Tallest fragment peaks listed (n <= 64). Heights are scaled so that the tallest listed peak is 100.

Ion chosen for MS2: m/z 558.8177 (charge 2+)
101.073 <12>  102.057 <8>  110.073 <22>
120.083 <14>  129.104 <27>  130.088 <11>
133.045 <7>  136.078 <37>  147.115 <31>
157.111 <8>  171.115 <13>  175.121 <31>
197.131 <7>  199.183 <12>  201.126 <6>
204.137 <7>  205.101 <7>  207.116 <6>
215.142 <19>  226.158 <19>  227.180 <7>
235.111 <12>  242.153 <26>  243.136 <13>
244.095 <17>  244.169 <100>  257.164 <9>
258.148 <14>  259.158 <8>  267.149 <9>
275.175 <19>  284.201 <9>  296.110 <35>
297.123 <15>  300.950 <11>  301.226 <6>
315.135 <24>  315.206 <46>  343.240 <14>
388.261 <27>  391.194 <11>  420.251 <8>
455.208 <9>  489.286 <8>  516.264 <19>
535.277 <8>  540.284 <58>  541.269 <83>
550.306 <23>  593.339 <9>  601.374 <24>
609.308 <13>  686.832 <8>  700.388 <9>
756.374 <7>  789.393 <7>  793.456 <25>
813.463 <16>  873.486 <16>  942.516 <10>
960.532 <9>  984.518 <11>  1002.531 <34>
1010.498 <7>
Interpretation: RFPDAIIER
Conf.: 0.90
Precursor mass error: +10.8 ppm
Intensity explained: 13%
Observed mass: 1115.621 Da
Residues the ladder does not order: F2-D4, A5-I6, I7-E8
Fragment matches: y1+ = 175.121; y5+ = 601.374; precursor-NH3++ = 550.306; b4+ = 516.264; imm. F = 120.083; b8+ = 942.516; y8+ = 960.532; b6+ = 700.388; y1-H2O+ = 157.111; imm. E = 102.057

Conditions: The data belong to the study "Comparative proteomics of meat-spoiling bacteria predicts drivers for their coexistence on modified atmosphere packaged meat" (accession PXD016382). Recorded for this sample: material: bacterial cells; medium: meat simulation medium; time: exponential growth phase. Enzymatic digestion was performed using trypsin. The measurements used Q Exactive HF-X as the mass spectrometer and HCD for fragmentation.